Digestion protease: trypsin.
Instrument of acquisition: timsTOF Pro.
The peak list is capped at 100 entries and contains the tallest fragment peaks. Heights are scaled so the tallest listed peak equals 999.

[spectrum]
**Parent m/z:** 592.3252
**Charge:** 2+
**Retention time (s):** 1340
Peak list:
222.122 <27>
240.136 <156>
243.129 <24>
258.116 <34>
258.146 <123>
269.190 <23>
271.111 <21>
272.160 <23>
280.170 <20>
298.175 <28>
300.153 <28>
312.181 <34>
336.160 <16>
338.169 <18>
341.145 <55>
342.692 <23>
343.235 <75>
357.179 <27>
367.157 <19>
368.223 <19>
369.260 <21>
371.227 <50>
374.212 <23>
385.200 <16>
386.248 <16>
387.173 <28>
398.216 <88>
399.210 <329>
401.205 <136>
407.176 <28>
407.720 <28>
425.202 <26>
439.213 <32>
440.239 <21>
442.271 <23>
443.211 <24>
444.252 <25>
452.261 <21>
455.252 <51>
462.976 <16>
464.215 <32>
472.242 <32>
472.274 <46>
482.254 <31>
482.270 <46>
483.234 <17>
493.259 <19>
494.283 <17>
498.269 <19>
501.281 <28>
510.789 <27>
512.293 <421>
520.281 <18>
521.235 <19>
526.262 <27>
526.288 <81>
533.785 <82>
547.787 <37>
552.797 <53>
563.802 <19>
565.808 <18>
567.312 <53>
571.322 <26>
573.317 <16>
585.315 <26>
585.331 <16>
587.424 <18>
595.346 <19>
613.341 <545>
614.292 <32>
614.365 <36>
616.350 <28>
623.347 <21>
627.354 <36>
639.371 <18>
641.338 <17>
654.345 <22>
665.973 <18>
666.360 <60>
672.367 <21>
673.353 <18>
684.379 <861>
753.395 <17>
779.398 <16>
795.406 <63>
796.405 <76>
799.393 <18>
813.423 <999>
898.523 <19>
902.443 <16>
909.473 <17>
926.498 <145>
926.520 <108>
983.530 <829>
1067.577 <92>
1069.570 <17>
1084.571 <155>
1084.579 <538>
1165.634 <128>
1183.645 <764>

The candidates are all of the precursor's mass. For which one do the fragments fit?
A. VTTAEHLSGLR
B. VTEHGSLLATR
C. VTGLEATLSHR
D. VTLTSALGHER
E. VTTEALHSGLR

Option C.

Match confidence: confident, 99%
Peaks accounted for:
- y2, 312.181
- y3, 399.210
- y4, 512.293
- y5, 613.341
- y6, 684.379
- y6^2, 342.692
- y7, 813.423
- y8, 926.498
- y9, 983.530
- y10, 1084.571
- b3, 258.146
- b4, 371.227
- b7, 672.367
- y4-H2O, 494.283
- y5-H2O^2, 298.175
- y6-H2O, 666.360
- y7-H2O, 795.406
- y7-NH3, 796.405
- y7-H2O^2, 398.216
- y8-NH3, 909.473
- y10-H2O^2, 533.785
- b3-H2O, 240.136
- b5-H2O, 482.254
- b7-H2O, 654.345
- a4, 343.235
- prec, 1183.645
- int(TGL), 272.160
- int(GLE), 300.153
- int(TGLE), 401.205